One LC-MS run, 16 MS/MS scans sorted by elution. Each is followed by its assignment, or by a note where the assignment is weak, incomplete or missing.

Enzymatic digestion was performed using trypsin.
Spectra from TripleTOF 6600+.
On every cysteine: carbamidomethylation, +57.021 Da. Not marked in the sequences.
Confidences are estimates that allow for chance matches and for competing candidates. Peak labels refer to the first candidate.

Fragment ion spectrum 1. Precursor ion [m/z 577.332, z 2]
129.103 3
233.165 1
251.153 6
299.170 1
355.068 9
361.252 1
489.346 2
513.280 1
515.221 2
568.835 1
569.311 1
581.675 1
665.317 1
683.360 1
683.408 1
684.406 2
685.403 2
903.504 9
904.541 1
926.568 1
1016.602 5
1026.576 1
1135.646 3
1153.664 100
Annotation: 129.103 y1-H2O; 251.153 b2; 361.252 y3; 489.346 y4; 665.317 b6; 903.504 y8; 1016.602 y9; 1153.664 precursor
Best candidate: HLEGIDKITK - probable

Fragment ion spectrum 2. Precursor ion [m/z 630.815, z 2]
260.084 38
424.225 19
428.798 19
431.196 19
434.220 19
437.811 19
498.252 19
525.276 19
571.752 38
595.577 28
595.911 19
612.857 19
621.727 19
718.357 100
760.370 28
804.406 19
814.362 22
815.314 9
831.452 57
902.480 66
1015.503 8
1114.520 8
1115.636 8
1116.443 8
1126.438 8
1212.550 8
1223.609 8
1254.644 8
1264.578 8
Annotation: 260.084 b3; 525.276 b6-H2O; 718.357 y6; 831.452 y7; 902.480 y8; 1114.520 b11
Best candidate: SGDVALPSSYHK - probable

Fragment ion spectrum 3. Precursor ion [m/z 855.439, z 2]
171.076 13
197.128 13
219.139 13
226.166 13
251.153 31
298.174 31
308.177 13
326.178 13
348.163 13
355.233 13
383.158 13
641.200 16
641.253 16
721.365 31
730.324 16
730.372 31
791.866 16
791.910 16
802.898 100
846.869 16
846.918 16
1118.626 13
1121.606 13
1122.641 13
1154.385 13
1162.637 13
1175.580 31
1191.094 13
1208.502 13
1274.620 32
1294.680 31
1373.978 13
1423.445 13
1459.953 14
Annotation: 251.153 b2; 308.177 b3; 721.365 y14-H2O²⁺; 730.372 y14²⁺; 846.918 precursor-NH3²⁺; 1162.637 b11; 1175.580 y11; 1274.620 y12
Best candidate: HLGKVEEAANIMNAGR - probable

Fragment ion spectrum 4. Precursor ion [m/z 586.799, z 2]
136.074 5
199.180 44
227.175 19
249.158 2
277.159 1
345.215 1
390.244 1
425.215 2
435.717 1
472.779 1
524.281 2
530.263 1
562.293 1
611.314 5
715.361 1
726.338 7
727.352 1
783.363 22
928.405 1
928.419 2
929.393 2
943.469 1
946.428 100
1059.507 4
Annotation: 136.074 imm Y; 199.180 a2; 227.175 b2; 390.244 b3; 425.215 y3; 524.281 y4; 530.263 y9²⁺; 562.293 b5; 611.314 y5; 726.338 y6; 783.363 y7; 928.419 y8-H2O; 929.393 y8-NH3; 946.428 y8; 1059.507 y9
Best candidate: IIYGDSVSYR - secure

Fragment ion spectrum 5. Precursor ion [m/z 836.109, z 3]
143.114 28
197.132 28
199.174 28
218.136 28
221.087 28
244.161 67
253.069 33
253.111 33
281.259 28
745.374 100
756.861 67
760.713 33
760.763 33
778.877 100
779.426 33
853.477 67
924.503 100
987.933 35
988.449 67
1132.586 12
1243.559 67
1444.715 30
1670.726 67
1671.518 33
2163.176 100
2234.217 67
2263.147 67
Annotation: 244.161 y2; 853.477 y8; 924.503 y16²⁺; 2163.176 y19; 2234.217 y20; 2263.147 b21
Best candidate: GSQAMAIVEEKFHPKPQVAVDPK - uncertain

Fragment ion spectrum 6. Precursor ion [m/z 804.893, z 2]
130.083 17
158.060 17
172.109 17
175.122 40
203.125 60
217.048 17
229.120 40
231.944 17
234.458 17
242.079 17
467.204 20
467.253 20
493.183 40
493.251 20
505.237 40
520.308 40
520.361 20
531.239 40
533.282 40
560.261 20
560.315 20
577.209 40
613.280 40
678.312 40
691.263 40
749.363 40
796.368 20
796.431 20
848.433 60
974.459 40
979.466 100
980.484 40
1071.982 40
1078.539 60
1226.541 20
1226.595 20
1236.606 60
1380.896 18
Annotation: 130.083 y1-NH3; 531.239 b6; 749.363 y7; 796.368 precursor-NH3²⁺; 848.433 y8; 979.466 y9; 1078.539 y10; 1236.606 y12
Best candidate: GLDSGTVMVTDGSELK - probable

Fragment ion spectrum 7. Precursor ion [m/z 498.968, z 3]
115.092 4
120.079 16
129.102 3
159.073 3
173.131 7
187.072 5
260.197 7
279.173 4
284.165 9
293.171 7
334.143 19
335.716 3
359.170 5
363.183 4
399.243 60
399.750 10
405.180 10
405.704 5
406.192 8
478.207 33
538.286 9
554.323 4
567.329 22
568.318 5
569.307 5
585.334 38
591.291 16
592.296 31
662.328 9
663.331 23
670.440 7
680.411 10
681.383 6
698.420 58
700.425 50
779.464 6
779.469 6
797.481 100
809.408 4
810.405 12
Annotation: 129.102 y1-H2O; 260.197 y2; 284.165 b5-H2O²⁺; 293.171 b5²⁺; 399.243 y7²⁺; 538.286 internal-PPTLE; 554.323 y10-H2O²⁺; 567.329 b5-H2O; 585.334 b5; 680.411 b6-H2O; 698.420 b6; 700.425 y6; 779.464 y7-H2O; 797.481 y7
Best candidate: KLQQSLPPTLEIK - probable
Looks chimeric with: ADFAIDMGR/2 at m/z 498.23, with 187.072 b2; 334.143 b3; 363.183 y3; 405.180 b4; 478.207 y4; 591.291 y5; 662.328 y6

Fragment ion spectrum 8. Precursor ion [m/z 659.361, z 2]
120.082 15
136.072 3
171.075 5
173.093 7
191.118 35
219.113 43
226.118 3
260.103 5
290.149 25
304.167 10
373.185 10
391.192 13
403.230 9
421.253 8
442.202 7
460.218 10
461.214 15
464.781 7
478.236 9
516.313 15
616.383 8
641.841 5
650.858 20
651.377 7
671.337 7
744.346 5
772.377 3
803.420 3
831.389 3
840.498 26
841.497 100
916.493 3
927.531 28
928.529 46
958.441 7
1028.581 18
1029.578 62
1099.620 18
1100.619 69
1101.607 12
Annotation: 120.082 imm F; 173.093 internal-AT; 191.118 a2; 219.113 b2; 226.118 internal-PQ; 290.149 b3; 304.167 y2; 373.185 b4-H2O; 391.192 b4; 403.230 y3; 460.218 b5-H2O; 478.236 b5; 516.313 y4; 650.858 precursor-NH3²⁺; 840.498 y7; 927.531 y8; 1028.581 y9; 1099.620 y10
Best candidate: AFATSPQVLVER - secure

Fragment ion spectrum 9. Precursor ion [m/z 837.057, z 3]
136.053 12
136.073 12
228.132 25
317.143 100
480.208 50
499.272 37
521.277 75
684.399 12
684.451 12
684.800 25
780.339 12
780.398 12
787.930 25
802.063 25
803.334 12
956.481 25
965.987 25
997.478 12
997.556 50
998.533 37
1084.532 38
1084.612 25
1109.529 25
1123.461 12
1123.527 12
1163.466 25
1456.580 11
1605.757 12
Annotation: 136.073 imm Y; 228.132 b2; 499.272 y9²⁺; 684.399 y6; 965.987 y18²⁺; 1163.466 b11; 1605.757 y15
Best candidate: NLGM[+15.9949]M[+15.9949]PLDGSDYVSPDTTSHVLK - probable

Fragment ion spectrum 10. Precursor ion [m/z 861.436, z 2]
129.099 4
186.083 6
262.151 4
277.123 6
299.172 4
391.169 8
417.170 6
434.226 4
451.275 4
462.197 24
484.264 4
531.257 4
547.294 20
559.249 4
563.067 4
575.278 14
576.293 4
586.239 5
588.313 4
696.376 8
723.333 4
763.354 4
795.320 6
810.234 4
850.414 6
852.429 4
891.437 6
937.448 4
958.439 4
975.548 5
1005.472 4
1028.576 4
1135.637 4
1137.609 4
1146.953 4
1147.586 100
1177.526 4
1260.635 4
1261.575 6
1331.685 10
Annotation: 277.123 b2; 299.172 internal-NAI; 391.169 b3; 462.197 b4; 575.278 b5; 850.414 y8; 852.429 precursor-H2O²⁺; 937.448 y9; 1147.586 y11; 1331.685 y13
Best candidate: FENAIPISSGEELTSK - uncertain; else FENAIPLSSGEELTSK - uncertain
The sequence fits with Ile and with Leu.

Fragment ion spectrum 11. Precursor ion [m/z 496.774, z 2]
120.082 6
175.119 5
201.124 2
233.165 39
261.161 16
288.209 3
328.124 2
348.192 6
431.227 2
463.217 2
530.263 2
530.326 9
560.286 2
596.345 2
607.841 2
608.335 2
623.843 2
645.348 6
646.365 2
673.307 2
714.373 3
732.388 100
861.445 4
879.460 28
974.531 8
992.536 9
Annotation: 120.082 imm F; 175.119 y1; 233.165 a2; 261.161 b2; 288.209 y2; 348.192 b3; 431.227 y7-H2O²⁺; 463.217 b4; 530.326 y4; 645.348 y5; 714.373 y6-H2O; 732.388 y6; 861.445 y7-H2O; 879.460 y7; 992.536 precursor
Best candidate: IFSDLELR - secure

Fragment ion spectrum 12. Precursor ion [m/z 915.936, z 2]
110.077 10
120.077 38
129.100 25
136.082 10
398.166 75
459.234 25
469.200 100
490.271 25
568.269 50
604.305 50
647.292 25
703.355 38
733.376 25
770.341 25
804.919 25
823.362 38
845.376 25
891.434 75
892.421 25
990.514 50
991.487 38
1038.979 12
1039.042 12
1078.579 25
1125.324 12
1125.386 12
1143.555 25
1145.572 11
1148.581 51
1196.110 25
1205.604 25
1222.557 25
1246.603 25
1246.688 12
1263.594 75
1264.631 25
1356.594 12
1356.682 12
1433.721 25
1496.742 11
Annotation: 398.166 b4; 469.200 b5; 490.271 y4; 568.269 b6; 604.305 y5; 770.341 b8; 823.362 b9-H2O; 891.434 y8; 990.514 y9; 1148.581 y11; 1263.594 y12; 1433.721 y14
Best candidate: [-17.0265]-QQSAAVDSAVGMVNSVER - secure

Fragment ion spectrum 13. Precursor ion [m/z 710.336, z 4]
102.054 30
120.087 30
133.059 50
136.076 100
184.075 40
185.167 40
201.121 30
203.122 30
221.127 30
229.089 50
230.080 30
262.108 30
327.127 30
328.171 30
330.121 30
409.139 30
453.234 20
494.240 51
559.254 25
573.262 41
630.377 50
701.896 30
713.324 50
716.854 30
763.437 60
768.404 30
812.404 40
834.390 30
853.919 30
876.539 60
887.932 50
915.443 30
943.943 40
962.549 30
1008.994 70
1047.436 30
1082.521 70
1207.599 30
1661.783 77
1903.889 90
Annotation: 102.054 imm E; 229.089 b2; 716.854 y12²⁺; 887.932 y15²⁺; 943.943 y16-NH3²⁺; 1008.994 y17²⁺; 1047.436 b9-NH3; 1082.521 y18²⁺; 1661.783 y14; 1903.889 y16
Best candidate: NNVDMTFIEINDAQHAFIRDEMSK - probable

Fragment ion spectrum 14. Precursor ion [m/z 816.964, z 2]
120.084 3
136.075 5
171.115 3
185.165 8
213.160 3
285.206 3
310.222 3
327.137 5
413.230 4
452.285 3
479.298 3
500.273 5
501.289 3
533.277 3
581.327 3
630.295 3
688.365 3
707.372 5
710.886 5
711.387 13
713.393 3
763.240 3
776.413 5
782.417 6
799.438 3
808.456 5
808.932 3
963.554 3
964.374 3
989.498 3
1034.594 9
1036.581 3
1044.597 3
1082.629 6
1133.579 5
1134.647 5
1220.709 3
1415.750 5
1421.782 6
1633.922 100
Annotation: 185.165 a2; 213.160 b2; 500.273 b5; 581.327 b6-H2O; 710.886 y13²⁺; 808.456 precursor-NH3²⁺; 963.554 y8; 1034.594 y9; 1220.709 y11
Best candidate: VLAESVAEVEKLFAK - probable

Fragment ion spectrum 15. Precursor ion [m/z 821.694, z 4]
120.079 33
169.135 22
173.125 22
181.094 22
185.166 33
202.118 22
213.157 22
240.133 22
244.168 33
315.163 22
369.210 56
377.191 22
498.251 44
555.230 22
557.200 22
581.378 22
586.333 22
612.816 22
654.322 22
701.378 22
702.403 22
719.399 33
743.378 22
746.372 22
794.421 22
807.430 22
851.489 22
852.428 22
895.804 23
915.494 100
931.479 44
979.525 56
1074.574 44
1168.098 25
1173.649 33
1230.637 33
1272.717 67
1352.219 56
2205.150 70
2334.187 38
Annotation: 120.079 imm F; 185.166 a2; 213.157 b2; 244.168 y2; 581.378 b6; 915.494 y16²⁺; 979.525 y17²⁺; 1168.098 y20²⁺; 1173.649 y10; 1272.717 y11; 1352.219 y24²⁺
Best candidate: LVPTVAPASIETFQESDLIVNITHHDLVPK - probable

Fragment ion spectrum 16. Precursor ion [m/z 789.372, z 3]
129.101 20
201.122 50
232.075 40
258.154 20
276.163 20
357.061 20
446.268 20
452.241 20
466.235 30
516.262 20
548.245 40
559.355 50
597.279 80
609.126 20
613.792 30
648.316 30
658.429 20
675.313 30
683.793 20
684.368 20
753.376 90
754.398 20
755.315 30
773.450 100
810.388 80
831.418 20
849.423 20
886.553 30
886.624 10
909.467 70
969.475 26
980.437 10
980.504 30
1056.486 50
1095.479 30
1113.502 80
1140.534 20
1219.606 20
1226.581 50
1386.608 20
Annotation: 232.075 internal-CA; 466.235 y4; 548.245 b10-H2O²⁺; 597.279 y5; 613.792 b11²⁺; 753.376 y7; 755.315 b6; 810.388 y8; 909.467 y9; 980.504 y10; 1056.486 b9; 1095.479 b10-H2O; 1113.502 b10; 1140.534 y11; 1226.581 b11; 1386.608 b12
Best candidate: [+42.0106]-MEHPAFTLSGLCAVGGVMGYAR - probable
Looks chimeric with: TVTVDSVFEQNEMIDVIAVTR/3 at m/z 789.40, with 201.122 b2; 446.268 y4; 516.262 b5; 559.355 y5; 773.450 y7